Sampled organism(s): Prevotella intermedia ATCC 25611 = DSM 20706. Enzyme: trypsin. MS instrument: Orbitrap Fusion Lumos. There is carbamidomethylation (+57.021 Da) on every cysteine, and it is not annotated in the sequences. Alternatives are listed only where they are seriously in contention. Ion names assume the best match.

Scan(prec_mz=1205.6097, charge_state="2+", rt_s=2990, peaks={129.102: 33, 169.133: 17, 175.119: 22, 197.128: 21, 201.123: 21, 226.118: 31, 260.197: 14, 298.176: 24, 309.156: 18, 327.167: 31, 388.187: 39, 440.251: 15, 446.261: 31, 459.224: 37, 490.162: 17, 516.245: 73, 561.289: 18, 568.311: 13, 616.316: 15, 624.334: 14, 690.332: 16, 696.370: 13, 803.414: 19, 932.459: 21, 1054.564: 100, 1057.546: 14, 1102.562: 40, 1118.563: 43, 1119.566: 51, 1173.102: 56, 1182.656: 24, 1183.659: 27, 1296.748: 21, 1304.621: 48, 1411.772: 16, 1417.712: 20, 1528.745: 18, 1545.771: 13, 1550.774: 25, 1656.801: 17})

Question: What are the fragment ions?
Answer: y2 = 260.197 | y4 = 446.261 | y5 = 561.289 | y6 = 690.332 | y7 = 803.414 | y8 = 932.459 | y10 = 1102.562 | y12 = 1304.621 | y13 = 1417.712 | y14 = 1545.771 | b2 = 197.128 | b3 = 298.176 | b6 = 624.334 | y1-H2O = 129.102 | y14-NH3 = 1528.745 | y15-NH3 = 1656.801 | a2 = 169.133 | TPQ-H2O internal = 309.156 | TPQ internal = 327.167 | PQTL internal = 440.251 | PQTLQ internal = 568.311 | PQTLQQ internal = 696.370

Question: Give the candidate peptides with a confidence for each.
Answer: PVTPQTLQQISDGIELEDGEIK
P(correct): 0.90

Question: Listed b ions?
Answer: b2, b3 and b6.

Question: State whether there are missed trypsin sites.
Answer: No, none.